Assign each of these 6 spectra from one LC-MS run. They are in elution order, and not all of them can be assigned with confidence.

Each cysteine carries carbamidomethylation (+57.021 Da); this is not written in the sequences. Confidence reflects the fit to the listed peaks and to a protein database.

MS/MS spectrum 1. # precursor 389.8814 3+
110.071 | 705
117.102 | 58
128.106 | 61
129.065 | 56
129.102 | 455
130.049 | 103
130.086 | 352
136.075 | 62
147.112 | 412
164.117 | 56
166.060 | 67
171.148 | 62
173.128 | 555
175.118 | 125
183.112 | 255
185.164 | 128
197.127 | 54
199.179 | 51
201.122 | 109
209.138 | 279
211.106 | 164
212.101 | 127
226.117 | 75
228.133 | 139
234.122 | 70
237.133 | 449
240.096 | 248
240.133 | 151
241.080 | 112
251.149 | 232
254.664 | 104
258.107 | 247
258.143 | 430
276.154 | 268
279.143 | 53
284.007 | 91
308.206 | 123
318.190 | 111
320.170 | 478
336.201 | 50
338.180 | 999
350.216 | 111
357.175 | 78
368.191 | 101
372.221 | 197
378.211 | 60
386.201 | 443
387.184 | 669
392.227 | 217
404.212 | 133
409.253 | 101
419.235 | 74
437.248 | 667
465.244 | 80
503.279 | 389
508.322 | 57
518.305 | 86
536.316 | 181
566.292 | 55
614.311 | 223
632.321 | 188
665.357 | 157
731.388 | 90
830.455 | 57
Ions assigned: {"147.112": "y1", "276.154": "y2", "404.212": "y3", "503.279": "y4", "632.321": "y5", "731.388": "y6", "830.455": "y7", "201.122": "b2", "338.180": "b3", "437.248": "b4", "536.316": "b5", "665.357": "b6", "129.102": "y1-H2O", "130.086": "y1-NH3", "258.143": "y2-H2O", "386.201": "y3-H2O", "387.184": "y3-NH3", "614.311": "y5-H2O", "183.112": "b2-H2O", "320.170": "b3-H2O", "419.235": "b4-H2O", "518.305": "b5-H2O", "173.128": "a2", "409.253": "a4", "508.322": "a5", "209.138": "int. HV-CO", "228.133": "int. VQ", "237.133": "int. HV", "240.096": "int. QE-H2O", "251.149": "int. IH", "258.107": "int. QE", "336.201": "int. HVV", "350.216": "int. IHV", "357.175": "int. EVQ", "465.244": "int. HVVE", "110.071": "H immonium"}
Top candidate: SIHVVEVQEK
Certainty: confident, 99%

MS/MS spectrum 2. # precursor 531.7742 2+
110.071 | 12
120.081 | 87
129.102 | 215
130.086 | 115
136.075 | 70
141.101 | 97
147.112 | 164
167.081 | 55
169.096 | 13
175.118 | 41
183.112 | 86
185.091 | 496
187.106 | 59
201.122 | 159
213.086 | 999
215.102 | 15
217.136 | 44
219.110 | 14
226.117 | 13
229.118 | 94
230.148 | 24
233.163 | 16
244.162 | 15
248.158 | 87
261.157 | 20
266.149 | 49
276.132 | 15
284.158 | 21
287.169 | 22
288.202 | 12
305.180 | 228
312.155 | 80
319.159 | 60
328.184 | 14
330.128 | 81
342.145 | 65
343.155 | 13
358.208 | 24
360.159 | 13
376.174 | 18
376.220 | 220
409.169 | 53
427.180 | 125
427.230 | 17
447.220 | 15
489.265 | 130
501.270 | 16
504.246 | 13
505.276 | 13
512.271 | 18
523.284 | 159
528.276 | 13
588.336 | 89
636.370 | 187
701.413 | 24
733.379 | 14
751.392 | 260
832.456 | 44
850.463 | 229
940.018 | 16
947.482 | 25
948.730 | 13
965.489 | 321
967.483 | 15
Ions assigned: {"147.112": "y1", "248.158": "y2", "305.180": "y3", "376.220": "y4", "523.284": "y5", "636.370": "y6", "751.392": "y7", "850.463": "y8", "965.489": "y9", "213.086": "b2", "312.155": "b3", "427.180": "b4", "129.102": "y1-H2O", "130.086": "y1-NH3", "230.148": "y2-H2O", "287.169": "y3-H2O", "358.208": "y4-H2O", "505.276": "y5-H2O", "733.379": "y7-H2O", "832.456": "y8-H2O", "947.482": "y9-H2O", "409.169": "b4-H2O", "185.091": "a2", "284.158": "a3", "187.106": "int. DV-CO", "201.122": "int. DL-CO", "215.102": "int. DV", "219.110": "int. FA", "229.118": "int. DL", "233.163": "int. LF-CO", "261.157": "int. LF", "276.132": "int. FAG", "328.184": "int. VDL", "330.128": "int. DVD", "447.220": "int. DLFA", "120.081": "F immonium"}
Top candidate: PDVDLFAGTK
Certainty: confident, 99%

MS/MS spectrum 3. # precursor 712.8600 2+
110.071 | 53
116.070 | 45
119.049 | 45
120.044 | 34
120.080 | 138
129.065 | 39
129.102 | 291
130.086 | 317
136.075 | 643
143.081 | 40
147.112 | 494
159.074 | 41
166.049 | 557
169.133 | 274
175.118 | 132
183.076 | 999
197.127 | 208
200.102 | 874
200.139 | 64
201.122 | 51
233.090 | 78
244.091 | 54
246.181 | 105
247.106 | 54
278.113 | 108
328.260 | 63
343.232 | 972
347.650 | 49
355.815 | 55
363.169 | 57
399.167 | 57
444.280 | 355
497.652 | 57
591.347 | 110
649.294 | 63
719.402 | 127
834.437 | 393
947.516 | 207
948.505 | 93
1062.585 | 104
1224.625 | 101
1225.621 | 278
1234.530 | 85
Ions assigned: {"147.112": "y1", "246.181": "y2", "343.232": "y3", "444.280": "y4", "591.347": "y5", "719.402": "y6", "834.437": "y7", "947.516": "y8", "1224.625": "y10", "200.102": "b2", "363.169": "b3", "129.102": "y1-H2O", "130.086": "y1-NH3", "183.076": "b2-NH3", "169.133": "int. PV-CO", "197.127": "int. PV", "244.091": "int. DQ", "278.113": "int. YN", "120.080": "F immonium", "136.075": "Y immonium", "1225.621": "y10 iso1"}
Top candidate: AQYNLDQFTPVK at M+1
Certainty: probable, 90%

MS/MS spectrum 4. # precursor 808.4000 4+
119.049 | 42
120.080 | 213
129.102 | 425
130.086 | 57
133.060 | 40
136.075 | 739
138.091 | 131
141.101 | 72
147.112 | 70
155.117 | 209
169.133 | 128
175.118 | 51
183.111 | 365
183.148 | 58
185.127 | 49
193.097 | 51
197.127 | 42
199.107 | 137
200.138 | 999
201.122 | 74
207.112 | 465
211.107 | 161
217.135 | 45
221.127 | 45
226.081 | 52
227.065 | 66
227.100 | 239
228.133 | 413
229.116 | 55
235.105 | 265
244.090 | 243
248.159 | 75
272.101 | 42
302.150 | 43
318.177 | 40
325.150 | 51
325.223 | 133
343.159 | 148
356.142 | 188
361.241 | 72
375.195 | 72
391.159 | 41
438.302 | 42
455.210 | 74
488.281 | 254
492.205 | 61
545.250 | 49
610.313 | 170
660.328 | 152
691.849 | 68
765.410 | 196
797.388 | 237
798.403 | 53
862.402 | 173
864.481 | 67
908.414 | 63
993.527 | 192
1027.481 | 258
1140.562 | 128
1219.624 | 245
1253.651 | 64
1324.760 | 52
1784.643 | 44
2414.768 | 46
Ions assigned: {"147.112": "y1", "318.177": "y3", "375.195": "y4", "488.281": "y5", "660.328": "y7", "797.388": "y8", "1027.481": "y10", "1140.562": "y11", "1253.651": "y12", "798.403": "y15²⁺", "228.133": "b2", "343.159": "b3", "129.102": "y1-H2O", "130.086": "y1-NH3", "908.414": "y9-H2O", "455.210": "y9-NH3²⁺", "211.107": "b2-NH3", "325.150": "b3-H2O", "200.138": "a2", "169.133": "int. PV-CO", "197.127": "int. PV", "199.107": "int. TP", "201.122": "int. LD-CO", "229.116": "int. LD", "244.090": "int. DQ", "325.223": "int. PVK", "391.159": "int. DQF", "492.205": "int. DQFT", "120.080": "F immonium", "136.075": "Y immonium"}
Top candidate: NLDQFTPVKIEGYEDQVLITEHGDLGNGK at M+1
Certainty: probable, 90%

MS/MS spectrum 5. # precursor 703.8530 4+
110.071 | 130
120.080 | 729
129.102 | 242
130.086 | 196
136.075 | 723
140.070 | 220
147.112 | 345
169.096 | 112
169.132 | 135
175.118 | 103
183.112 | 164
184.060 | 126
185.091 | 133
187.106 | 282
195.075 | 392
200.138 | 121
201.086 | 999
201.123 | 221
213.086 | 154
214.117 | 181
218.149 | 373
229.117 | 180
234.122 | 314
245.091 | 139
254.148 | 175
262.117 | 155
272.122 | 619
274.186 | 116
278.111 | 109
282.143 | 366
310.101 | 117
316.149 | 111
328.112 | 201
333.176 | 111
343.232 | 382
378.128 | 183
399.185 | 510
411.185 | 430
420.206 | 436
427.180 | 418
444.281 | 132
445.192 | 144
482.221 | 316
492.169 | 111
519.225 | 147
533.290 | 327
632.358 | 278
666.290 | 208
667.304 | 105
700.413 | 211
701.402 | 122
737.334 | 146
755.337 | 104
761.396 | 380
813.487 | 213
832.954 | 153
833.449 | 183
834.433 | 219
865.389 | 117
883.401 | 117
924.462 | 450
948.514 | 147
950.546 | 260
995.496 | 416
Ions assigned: {"147.112": "y1", "218.149": "y2", "333.176": "y3", "420.206": "y4", "533.290": "y5", "632.358": "y6", "761.396": "y7", "924.462": "y8", "995.496": "y9", "129.102": "y1-H2O", "130.086": "y1-NH3", "200.138": "y2-H2O", "201.123": "y2-NH3", "316.149": "y3-NH3", "272.122": "int. AEA", "120.080": "F immonium", "136.075": "Y immonium"}
Top candidate: EN[Deamidated]KEEAERKFKQVAEAYEVLSDAK
Certainty: possible, 45%
Close rivals: ENKEEAERKFKQ[Deamidated]VAEAYEVLSDAK [unlikely, 25%]; ENKEEAERKFKQVAEAYEVLSDAK at M+1 [unlikely, 20%]

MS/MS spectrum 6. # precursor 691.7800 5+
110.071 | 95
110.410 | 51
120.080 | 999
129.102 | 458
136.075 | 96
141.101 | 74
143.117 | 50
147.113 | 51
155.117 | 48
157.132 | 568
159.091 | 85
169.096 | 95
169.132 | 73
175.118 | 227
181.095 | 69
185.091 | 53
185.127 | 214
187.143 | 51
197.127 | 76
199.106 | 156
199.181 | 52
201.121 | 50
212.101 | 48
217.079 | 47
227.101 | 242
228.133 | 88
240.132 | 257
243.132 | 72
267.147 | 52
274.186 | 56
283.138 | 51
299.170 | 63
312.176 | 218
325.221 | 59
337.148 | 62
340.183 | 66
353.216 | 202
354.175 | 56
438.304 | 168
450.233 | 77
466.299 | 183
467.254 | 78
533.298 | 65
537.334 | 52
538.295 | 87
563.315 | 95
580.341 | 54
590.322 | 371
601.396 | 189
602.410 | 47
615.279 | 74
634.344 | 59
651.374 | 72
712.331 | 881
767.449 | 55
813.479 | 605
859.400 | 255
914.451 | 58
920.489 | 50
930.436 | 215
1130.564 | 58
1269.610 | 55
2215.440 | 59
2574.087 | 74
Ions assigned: {"175.118": "y1", "312.176": "y2", "615.279": "y5", "712.331": "y6", "859.400": "y7", "930.436": "y8", "1269.610": "y11", "185.127": "b2", "299.170": "b3", "467.254": "b5", "538.295": "b6", "651.374": "b7", "450.233": "b5-NH3", "157.132": "a2", "141.101": "int. PA-CO", "169.096": "int. PA", "169.132": "int. PV-CO", "181.095": "int. PT-H2O", "185.091": "int. PS", "197.127": "int. PV", "199.106": "int. PT", "201.121": "int. IS", "212.101": "int. NP", "217.079": "int. SE", "227.101": "int. PE", "228.133": "int. IN", "240.132": "int. PAA", "243.132": "int. EL", "283.138": "int. NPA", "325.221": "int. VKP", "340.183": "int. LPE", "353.216": "int. PAAL", "354.175": "int. NPAA", "438.304": "int. KPVL", "466.299": "int. PAALL", "110.071": "H immonium", "120.080": "F immonium"}
Top candidate: AINPAALLPTAASQISEVKPVLPELAFPSSEHR at M+1
Certainty: probable, 90%

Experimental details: Source organism: Homo sapiens. The spectra were recorded with HCD fragmentation.